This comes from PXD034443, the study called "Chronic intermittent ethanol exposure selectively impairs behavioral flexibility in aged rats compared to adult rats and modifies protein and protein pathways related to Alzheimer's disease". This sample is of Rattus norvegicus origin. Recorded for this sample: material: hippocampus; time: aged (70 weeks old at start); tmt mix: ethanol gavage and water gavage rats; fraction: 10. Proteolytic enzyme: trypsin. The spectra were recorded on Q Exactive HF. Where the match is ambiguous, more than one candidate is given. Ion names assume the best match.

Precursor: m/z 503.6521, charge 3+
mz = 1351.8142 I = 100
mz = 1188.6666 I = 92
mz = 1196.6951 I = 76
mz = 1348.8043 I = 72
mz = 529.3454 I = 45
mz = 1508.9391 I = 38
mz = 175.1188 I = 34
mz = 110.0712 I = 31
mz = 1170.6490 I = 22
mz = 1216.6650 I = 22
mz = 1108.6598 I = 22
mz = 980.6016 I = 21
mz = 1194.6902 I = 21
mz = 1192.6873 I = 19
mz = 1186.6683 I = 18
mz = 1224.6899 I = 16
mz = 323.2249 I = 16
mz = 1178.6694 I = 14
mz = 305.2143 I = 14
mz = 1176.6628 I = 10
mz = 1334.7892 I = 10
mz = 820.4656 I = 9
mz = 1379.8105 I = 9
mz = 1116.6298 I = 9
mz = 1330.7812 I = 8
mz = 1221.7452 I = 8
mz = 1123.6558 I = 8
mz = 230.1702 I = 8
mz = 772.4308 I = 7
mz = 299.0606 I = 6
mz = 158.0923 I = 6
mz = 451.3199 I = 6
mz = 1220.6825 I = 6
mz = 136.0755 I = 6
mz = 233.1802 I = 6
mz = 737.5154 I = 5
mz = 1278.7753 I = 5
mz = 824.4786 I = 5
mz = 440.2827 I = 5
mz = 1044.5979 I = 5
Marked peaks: {"y_1": 175.1188, "y_4": 529.3454, "y_6": 772.4308, "b_1": 737.5154, "b_3": 980.6016, "b_4": 1108.6598, "b_5": 1221.7452, "y_1-NH3": 158.0923, "prec": 1508.9391, "tag ion": 305.2143}
Leading candidate: [+304.2071]-K[+304.2071]QDQLLR
Certainty: 99%
PTMs: a TMTpro tag on the N-terminus and a TMTpro tag on K1
Elemental formula: C54[13C]14H119N15[15N]4O18
Precursor mass error: +0.9 ppm
Explained intensity: 24%
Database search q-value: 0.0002
Measured neutral mass: 1507.934 Da